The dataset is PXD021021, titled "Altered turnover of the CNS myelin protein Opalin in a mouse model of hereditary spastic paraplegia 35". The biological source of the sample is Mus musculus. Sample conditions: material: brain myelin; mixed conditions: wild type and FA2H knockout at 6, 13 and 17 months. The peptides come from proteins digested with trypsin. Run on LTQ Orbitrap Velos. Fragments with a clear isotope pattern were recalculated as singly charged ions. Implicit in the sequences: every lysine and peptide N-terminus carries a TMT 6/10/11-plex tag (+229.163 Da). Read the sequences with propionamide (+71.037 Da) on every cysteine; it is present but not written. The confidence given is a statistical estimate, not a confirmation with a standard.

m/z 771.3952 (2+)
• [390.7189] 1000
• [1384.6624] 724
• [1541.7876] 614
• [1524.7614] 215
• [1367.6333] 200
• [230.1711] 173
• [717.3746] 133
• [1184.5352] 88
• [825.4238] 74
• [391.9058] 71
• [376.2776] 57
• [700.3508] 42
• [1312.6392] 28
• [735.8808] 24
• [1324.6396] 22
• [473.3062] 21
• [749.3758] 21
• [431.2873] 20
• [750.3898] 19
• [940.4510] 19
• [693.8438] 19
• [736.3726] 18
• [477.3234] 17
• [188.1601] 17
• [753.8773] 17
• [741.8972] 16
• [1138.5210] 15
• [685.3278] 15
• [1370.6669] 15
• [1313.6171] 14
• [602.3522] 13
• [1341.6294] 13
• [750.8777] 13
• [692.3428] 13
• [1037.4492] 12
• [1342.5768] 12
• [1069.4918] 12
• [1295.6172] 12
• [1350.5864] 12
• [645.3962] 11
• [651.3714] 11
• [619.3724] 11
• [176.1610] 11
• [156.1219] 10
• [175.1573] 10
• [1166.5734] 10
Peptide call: SREDCCTK
ID confidence: 90%
Mods: only the fixed ones | Monoisotopic mass: 1540.7743 Da | Mass error: +1.0 ppm | Matched intensity: 30% | Cleavages seen: 6 of 7 | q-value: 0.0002 | Source protein: Isoform 2 of Neuronal membrane glycoprotein M6-b (Gpm6b, P35803-2) | Protein's organism: Mus musculus | Measured neutral mass: 1540.776 Da | Order not fixed by the main ion series: S1-R2
Annotation: 376.2776 (y1), 477.3234 (y2), 651.3714 (y3), 825.4238 (y4), 940.4510 (y5), 1069.4918 (y6), 473.3062 (b2), 602.3522 (b3), 717.3746 (b4), 700.3508 (b4-NH3), 1541.7876 (precursor), 230.1711 (whole tag)